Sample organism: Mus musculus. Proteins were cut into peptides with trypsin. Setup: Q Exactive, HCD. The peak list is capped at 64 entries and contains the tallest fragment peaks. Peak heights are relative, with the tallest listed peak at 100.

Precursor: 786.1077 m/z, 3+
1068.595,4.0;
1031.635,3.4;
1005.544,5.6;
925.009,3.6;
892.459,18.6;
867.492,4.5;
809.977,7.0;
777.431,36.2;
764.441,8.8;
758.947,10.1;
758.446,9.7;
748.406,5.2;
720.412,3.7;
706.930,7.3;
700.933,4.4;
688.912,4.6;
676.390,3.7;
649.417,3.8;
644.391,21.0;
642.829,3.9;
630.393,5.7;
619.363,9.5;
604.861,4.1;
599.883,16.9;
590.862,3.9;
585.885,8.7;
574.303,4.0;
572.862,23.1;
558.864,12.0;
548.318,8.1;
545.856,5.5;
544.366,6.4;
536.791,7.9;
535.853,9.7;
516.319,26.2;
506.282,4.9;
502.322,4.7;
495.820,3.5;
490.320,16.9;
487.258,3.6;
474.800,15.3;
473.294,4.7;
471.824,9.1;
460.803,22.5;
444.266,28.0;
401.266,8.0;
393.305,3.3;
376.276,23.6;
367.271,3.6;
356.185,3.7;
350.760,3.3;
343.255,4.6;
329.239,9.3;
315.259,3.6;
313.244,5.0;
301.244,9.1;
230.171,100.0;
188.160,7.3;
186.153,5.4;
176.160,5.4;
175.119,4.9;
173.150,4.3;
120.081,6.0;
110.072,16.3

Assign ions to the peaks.
ion	m/z
y1	376.276
y2	490.320
y3	619.363
y4	720.412
y5	777.431
y6	892.459
y7	1005.544
b1	329.239
b2	444.266
b3++	401.266
b4++	474.800
b5++	548.318
b6++	604.861
b7++	676.390
y2-NH3	473.294
b5-CH4SO	1031.635
a1	301.244
imm(F)	120.081
cleaved tag	230.171

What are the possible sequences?
(+229.16)-VDK(+229.16)FM(+15.99)IE(+14.02)LDGTENK(+229.16) (very likely, 90%)

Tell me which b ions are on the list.
b1, b2, b3, b4, b5, b6 and b7.

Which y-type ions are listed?
y1, y2, y3, y4, y5, y6 and y7.